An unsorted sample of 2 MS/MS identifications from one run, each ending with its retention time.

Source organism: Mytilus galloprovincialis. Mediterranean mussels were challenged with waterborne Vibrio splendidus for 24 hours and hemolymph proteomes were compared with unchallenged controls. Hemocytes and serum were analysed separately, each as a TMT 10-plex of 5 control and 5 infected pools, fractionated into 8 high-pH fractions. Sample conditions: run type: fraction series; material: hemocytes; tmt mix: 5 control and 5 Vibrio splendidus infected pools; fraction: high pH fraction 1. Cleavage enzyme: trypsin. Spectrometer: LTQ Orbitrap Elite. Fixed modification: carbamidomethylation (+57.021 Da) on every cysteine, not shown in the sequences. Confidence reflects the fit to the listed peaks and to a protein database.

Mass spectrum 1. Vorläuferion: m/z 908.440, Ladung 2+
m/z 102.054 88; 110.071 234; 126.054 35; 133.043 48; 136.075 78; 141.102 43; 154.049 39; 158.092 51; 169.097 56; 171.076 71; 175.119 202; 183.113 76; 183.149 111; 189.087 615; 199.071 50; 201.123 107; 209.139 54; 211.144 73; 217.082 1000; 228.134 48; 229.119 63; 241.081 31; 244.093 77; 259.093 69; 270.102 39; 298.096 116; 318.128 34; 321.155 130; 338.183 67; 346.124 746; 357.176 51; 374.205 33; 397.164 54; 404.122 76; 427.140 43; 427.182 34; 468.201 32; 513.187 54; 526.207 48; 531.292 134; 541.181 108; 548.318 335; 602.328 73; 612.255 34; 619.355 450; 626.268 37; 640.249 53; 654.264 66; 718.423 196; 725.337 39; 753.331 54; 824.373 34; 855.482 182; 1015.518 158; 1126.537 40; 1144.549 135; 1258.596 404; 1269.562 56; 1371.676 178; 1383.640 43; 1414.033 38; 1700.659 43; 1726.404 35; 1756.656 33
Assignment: SEEVLNECHVAPIYR
ID confidence: confident, 99%
Other contenders: -
Fragment matches:
m/z 102.054 88 <E immonium>; 110.071 234 <H immonium>; 126.054 35 <?>; 133.043 48 <C(cam) immonium>; 136.075 78 <Y immonium>; 141.102 43 <internal AP-CO>; 154.049 39 <?>; 158.092 51 <y1-NH3>; 169.097 56 <internal AP>; 171.076 71 <?>; 175.119 202 <y1>; 183.113 76 <?>; 183.149 111 <internal PI-CO>; 189.087 615 <a2>; 199.071 50 <b2-H2O>; 201.123 107 <internal EV-CO>; 209.139 54 <?>; 211.144 73 <internal PI>; 217.082 1000 <b2>; 228.134 48 <internal LN>; 229.119 63 <internal EV>; 241.081 31 <internal EE-H2O>; 244.093 77 <internal NE>; 259.093 69 <internal EE>; 270.102 39 <internal CH-CO>; 298.096 116 <internal CH>; 318.128 34 <a3>; 321.155 130 <y2-NH3>; 338.183 67 <y2>; 346.124 746 <b3>; 357.176 51 <internal LNE>; 374.205 33 <internal PIY>; 397.164 54 <internal CHV>; 404.122 76 <internal NEC>; 427.140 43 <internal ECH>; 427.182 34 <b4-H2O>; 468.201 32 <internal CHVA>; 513.187 54 <?>; 526.207 48 <internal ECHV>; 531.292 134 <y4-NH3>; 541.181 108 <internal NECH>; 548.318 335 <y4>; 602.328 73 <y5-NH3>; 612.255 34 <?>; 619.355 450 <y5>; 626.268 37 <b11-NH3^2+>; 640.249 53 <?>; 654.264 66 <?>; 718.423 196 <y6>; 725.337 39 <?>; 753.331 54 <?>; 824.373 34 <?>; 855.482 182 <y7>; 1015.518 158 <y8>; 1126.537 40 <y9-H2O>; 1144.549 135 <y9>; 1258.596 404 <y10>; 1269.562 56 <?>; 1371.676 178 <y11>; 1383.640 43 <?>; 1414.033 38 <?>; 1700.659 43 <?>; 1726.404 35 <?>; 1756.656 33 <?>
tR = 89.4 min

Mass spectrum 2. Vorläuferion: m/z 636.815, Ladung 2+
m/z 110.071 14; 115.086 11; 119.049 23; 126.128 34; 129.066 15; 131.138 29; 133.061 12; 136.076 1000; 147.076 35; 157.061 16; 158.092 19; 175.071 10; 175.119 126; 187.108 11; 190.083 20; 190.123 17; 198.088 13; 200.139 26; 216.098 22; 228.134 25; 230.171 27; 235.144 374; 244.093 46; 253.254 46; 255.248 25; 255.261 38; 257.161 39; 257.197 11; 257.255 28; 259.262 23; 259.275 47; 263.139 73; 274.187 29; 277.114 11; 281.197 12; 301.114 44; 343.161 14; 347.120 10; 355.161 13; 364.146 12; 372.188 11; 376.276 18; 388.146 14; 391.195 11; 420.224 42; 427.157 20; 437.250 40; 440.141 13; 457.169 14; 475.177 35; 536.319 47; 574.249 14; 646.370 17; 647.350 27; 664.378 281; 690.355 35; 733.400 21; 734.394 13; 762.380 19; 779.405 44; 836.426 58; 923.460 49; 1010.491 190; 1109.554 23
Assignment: YVSSGN[+0.9840]QVYVR
ID confidence: confident, 99%
Other contenders: -
Fragment matches:
m/z 110.071 14 <?>; 115.086 11 <?>; 119.049 23 <?>; 126.128 34 <?>; 129.066 15 <?>; 131.138 29 <?>; 133.061 12 <?>; 136.076 1000 <Y immonium>; 147.076 35 <internal SS-CO>; 157.061 16 <internal SS-H2O>; 158.092 19 <y1-NH3>; 175.071 10 <internal SS>; 175.119 126 <y1>; 187.108 11 <internal VS>; 190.083 20 <?>; 190.123 17 <?>; 198.088 13 <?>; 200.139 26 <internal QV-CO>; 216.098 22 <internal N[+0.9840]Q-CO>; 228.134 25 <internal QV>; 230.171 27 <?>; 235.144 374 <a2>; 244.093 46 <internal N[+0.9840]Q>; 253.254 46 <?>; 255.248 25 <?>; 255.261 38 <?>; 257.161 39 <y2-NH3>; 257.197 11 <?>; 257.255 28 <?>; 259.262 23 <?>; 259.275 47 <?>; 263.139 73 <b2>; 274.187 29 <y2>; 277.114 11 <?>; 281.197 12 <?>; 301.114 44 <internal GN[+0.9840]Q>; 343.161 14 <internal N[+0.9840]QV>; 347.120 10 <internal SSGN[+0.9840]>; 355.161 13 <?>; 364.146 12 <?>; 372.188 11 <?>; 376.276 18 <?>; 388.146 14 <internal SGN[+0.9840]Q>; 391.195 11 <internal QVY>; 420.224 42 <y3-NH3>; 427.157 20 <?>; 437.250 40 <y3>; 440.141 13 <?>; 457.169 14 <?>; 475.177 35 <?>; 536.319 47 <y4>; 574.249 14 <?>; 646.370 17 <?>; 647.350 27 <y5-NH3>; 664.378 281 <y5>; 690.355 35 <?>; 733.400 21 <?>; 734.394 13 <?>; 762.380 19 <y6-NH3>; 779.405 44 <y6>; 836.426 58 <y7>; 923.460 49 <y8>; 1010.491 190 <y9>; 1109.554 23 <y10>
tR = 67.4 min